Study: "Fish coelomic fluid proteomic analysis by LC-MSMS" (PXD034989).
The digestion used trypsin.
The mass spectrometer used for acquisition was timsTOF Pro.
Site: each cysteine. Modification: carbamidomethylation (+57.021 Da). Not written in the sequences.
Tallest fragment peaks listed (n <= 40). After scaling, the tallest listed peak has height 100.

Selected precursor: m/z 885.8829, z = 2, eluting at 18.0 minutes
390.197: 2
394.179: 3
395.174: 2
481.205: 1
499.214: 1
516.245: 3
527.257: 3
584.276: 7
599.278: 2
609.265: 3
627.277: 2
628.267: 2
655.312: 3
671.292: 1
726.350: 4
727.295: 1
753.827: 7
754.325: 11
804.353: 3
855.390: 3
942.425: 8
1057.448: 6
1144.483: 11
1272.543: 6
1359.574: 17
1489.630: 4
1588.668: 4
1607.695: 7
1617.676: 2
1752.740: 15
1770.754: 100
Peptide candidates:
1) YTFSQSDSEAAGHGDAK (firm)
Formula: C74H107N21O30; Calculated monoisotopic mass: 1769.7493 Da; Precursor error: +1.1 ppm; Share of listed intensity explained: 89%; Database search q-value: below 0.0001; Measured neutral mass: 1769.751 Da; Stretches of unproven order: G14-K17
Fragment ions: 1770.754 [prec], 1359.574 [y14], 1144.483 [y12], 754.325 [y15^2 isotope], 942.425 [y10], 584.276 [y6], 753.827 [y15^2], 1607.695 [y16], 1057.448 [y11], 1272.543 [y13], 726.350 [y8], 1489.630 [y15-NH3], 655.312 [y7], 394.179 [b3-H2O], 527.257 [y5], 609.265 [b5-H2O], 804.353 [y16^2], 855.390 [y9], 599.278 [a5], 628.267 [y13-NH3^2], 390.197 [y4], 627.277 [b5], 671.292 [y14-H2O^2], 499.214 [b4], 481.205 [b4-H2O]